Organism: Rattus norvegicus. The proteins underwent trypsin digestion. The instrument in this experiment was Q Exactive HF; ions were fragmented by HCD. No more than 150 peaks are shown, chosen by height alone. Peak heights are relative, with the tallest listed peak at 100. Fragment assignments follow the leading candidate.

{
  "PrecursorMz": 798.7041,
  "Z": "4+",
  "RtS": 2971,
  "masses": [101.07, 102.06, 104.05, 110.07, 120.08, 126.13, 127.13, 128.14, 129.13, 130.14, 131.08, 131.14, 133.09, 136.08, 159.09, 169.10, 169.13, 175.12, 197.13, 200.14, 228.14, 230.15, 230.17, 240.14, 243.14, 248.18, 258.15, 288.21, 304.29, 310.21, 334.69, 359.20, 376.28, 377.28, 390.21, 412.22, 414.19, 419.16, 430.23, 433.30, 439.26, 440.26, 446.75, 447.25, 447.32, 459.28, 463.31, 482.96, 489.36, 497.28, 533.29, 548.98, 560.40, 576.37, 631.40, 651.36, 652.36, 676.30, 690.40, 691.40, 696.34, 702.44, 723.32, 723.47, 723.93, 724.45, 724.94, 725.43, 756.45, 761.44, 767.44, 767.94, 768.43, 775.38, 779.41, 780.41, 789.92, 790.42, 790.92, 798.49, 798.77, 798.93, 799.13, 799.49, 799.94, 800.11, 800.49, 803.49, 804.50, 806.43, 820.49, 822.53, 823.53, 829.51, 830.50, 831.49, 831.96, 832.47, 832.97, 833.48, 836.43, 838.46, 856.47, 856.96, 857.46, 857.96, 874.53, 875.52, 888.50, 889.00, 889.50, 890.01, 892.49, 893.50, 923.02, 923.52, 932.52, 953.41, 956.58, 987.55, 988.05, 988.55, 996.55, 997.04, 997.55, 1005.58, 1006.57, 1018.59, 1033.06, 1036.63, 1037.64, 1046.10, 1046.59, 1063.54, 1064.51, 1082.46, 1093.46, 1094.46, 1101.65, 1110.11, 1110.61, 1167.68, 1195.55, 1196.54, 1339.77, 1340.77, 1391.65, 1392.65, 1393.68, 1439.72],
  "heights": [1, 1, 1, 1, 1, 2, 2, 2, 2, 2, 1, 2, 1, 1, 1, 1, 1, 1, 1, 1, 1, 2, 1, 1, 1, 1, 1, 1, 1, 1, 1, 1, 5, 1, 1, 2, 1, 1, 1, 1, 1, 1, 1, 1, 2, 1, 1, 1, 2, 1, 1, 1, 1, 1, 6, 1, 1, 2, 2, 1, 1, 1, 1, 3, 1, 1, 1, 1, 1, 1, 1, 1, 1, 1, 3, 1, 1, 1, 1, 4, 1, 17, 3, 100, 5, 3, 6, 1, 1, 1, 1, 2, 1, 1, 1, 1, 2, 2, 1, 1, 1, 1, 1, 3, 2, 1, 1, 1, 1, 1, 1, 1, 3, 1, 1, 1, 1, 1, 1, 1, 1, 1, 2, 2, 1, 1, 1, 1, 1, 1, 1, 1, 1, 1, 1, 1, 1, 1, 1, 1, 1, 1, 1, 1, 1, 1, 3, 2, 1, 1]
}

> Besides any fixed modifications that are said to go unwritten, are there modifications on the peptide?
Yes: a TMT 6/10/11-plex tag on the N-terminus, a TMT 6/10/11-plex tag on K2, oxidation on M7 and a TMT 6/10/11-plex tag on K23.

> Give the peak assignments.
y(1) +K[+229.1629] at 376.28, y(2) +A at 447.32, y(3) +E at 576.37, y(4) +N at 690.40, y(5) +L at 803.49, y(6) +A at 874.53, y(8) +QV at 1101.65, b(9)^2 at 723.93, b(10)^2 +S at 767.44, b(11)^2 +E at 831.96, b(12)^2 +L at 888.50, b(14)^2 +SE at 996.55, b(16)^2 +VQ at 1110.11, y(7)-NH3 at 956.58, y(12)-H2O^2 at 756.45, b(13)-H2O^2 at 923.02, b(14)-H2O^2 at 987.55, imm Q at 101.07, imm E at 102.06, imm M at 104.05, intact tag at 230.17, tag reporter at 126.13, tag reporter at 127.13, tag reporter at 128.14, tag reporter at 129.13, tag reporter at 130.14, tag reporter at 131.14, y(1) iso1 at 377.28, y(4) iso1 at 691.40, b(10)^2 iso1 at 767.94, y(5) iso1 at 804.50, b(11)^2 iso1 at 832.47, b(11)^2 iso2 at 832.97, b(12)^2 iso1 at 889.00, b(12)^2 iso2 at 889.50, b(12)^2 iso3 at 890.01, b(13)-H2O^2 iso1 at 923.52, b(14)-H2O^2 iso1 at 988.05, b(14)-H2O^2 iso2 at 988.55, b(14)^2 iso1 at 997.04, b(14)^2 iso2 at 997.55, b(16)^2 iso1 at 1110.61

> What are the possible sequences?
[+229.1629]-LK[+229.1629]DVISM[+15.9949]NASELSEVQVALNEAK[+229.1629]
Reliability: secure

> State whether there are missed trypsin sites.
1 missed: after K2.

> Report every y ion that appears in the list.
y1, y2, y3, y4, y5, y6 and y8.

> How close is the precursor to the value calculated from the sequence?
The calculated m/z is 798.7005, so the error is +4.5 ppm.

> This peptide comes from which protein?
MIA SH3 domain ER export factor 3 (Mia3, A0ABK0LMS4), residues 1380 to 1402; the same sequence is also encoded elsewhere (other genes: 1).